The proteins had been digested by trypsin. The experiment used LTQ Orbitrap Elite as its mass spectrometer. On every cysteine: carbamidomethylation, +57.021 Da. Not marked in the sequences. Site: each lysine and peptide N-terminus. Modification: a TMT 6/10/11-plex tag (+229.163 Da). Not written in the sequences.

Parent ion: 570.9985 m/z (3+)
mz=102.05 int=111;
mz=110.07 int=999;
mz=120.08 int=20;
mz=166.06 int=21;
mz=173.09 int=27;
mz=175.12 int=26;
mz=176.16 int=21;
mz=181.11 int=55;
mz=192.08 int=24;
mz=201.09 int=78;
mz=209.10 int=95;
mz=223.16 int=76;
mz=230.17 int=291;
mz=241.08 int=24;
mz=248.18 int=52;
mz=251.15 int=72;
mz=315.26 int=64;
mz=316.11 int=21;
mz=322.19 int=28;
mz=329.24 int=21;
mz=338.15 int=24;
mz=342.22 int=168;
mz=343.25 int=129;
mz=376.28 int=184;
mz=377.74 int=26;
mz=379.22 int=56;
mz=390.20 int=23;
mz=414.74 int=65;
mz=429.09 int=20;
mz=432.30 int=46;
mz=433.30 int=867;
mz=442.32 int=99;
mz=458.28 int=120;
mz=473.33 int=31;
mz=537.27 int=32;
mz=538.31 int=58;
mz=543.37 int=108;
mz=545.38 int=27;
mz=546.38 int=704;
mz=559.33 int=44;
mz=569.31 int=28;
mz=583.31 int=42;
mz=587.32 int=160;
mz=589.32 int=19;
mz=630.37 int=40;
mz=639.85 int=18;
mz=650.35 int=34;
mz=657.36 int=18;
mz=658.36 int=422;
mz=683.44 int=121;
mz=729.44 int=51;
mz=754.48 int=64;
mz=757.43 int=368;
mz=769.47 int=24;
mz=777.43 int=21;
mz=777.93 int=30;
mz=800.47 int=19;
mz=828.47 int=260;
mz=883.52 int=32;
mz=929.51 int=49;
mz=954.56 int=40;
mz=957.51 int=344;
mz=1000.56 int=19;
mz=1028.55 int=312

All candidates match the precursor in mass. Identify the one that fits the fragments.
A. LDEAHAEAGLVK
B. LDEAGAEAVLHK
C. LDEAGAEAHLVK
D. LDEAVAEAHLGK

Candidate D: LDEAVAEAHLGK. b and y ions matched: 5 for A, 5 for B, 5 for C and 19 for D.

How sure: 99%
Peak identities:
imm. E 102.05
imm. H 110.07
int(EA-28) 173.09
int(AH-28) 181.11
int(EA) 201.09
int(AH) 209.10
int(HL-28) 223.16
tag ion 230.17
int(HL) 251.15
a1 315.26
int(DEA) 316.11
int(AHL) 322.19
int(EAH) 338.15
y4^2+ 342.22
b1 343.25
y1 376.28
y5^2+ 377.74
y2 433.30
b2 458.28
y3 546.38
a3 559.33
b3-18 569.31
b9^2+ 583.31
b3 587.32
a4 630.37
b10^2+ 639.85
b4 658.36
y4 683.44
a5 729.44
y5 754.48
b5 757.43
a6 800.47
b6 828.47
y6 883.52
a7 929.51
y7 954.56
b7 957.51
a8 1000.56
b8 1028.55